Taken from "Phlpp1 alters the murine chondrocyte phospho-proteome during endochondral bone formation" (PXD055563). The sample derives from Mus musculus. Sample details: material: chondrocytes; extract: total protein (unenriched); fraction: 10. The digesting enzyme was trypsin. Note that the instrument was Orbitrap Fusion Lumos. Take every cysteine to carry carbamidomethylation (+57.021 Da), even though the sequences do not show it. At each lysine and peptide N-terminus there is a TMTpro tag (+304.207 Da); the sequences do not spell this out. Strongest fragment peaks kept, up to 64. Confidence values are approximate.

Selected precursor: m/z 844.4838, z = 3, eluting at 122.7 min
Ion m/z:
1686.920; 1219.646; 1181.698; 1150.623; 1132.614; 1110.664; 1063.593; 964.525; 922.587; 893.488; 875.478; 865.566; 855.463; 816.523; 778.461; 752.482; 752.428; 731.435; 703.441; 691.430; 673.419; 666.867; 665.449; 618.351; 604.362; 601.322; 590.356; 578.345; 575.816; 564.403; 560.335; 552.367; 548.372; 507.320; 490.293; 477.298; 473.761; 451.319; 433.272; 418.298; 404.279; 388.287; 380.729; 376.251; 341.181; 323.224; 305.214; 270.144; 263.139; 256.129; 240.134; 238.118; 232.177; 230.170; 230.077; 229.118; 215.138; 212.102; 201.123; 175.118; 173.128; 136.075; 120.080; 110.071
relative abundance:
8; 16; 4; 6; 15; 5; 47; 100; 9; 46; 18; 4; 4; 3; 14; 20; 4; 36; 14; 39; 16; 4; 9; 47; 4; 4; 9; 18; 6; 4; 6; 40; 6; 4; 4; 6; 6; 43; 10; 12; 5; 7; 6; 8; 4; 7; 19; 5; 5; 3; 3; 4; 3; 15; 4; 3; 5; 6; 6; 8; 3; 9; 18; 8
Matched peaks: y1 +K 451.319, y2 +T 552.367, y3 +L 665.449, y4 +S 752.482, y5 +L 865.566, y6 +G 922.587, y8 +ST 1110.664, y9 +A 1181.698, b1 +A 376.251, b2 +T 477.298, b3 +T 578.345, b4 +L 691.430, b5 +S 778.461, b6 +N[+0.9840] 893.488, b7 +A 964.525, b8 +V 1063.593, b9 +S 1150.623, b3-H2O 560.335, b4-H2O 673.419, b6-H2O 875.478, b9-H2O 1132.614, b10-H2O 1219.646, internal-LS-CO 173.128, internal-LS 201.123, internal-TL 215.138, whole tag 305.214
Putative IDs:
1. ATTLSN[+0.9840]AVSSLASTGLSLTK (99%)
Formula: C97[13C]14H193N23[15N]4O38
Theoretical neutral mass: 2530.4351 Da
Explained intensity: 63%
Backbone bonds with an ion: 17 of 19
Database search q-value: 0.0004
From protein: Phosphatidylinositol-binding clathrin assembly protein (Picalm, Q7M6Y3)
Neutral mass: 2530.430 Da